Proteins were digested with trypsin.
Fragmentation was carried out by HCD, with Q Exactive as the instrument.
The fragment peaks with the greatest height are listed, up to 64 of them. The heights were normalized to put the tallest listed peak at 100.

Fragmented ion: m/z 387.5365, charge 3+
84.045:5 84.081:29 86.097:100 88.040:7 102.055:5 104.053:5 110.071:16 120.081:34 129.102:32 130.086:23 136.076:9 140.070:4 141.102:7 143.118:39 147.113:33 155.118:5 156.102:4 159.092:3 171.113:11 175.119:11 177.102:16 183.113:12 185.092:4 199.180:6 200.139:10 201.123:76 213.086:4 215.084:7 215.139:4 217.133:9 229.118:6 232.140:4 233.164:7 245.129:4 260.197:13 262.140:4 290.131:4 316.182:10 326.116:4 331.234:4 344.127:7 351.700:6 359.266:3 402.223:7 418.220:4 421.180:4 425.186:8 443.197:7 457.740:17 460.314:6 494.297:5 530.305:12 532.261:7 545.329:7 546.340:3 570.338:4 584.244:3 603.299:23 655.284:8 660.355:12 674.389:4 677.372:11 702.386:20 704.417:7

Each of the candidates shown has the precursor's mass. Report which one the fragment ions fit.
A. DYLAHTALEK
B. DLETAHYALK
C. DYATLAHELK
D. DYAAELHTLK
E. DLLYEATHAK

Option B.

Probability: 99%
Fragment assignments:
m/z 86.097: Imm-L/I
m/z 201.123: a2
m/z 147.113: y1
m/z 129.102: y1-H2O
m/z 84.081: Imm-K-NH3
m/z 130.086: y1-NH3
m/z 702.386: y6
m/z 457.740: y8-H2O^2
m/z 110.071: Imm-H
m/z 260.197: y2
m/z 316.182: y5^2
m/z 136.076: Imm-Y
m/z 88.040: a1
m/z 402.223: y7^2
m/z 351.700: y6^2
m/z 229.118: b2
m/z 102.055: Imm-E
m/z 84.045: Imm-E-H2O
m/z 494.297: y4
m/z 331.234: y3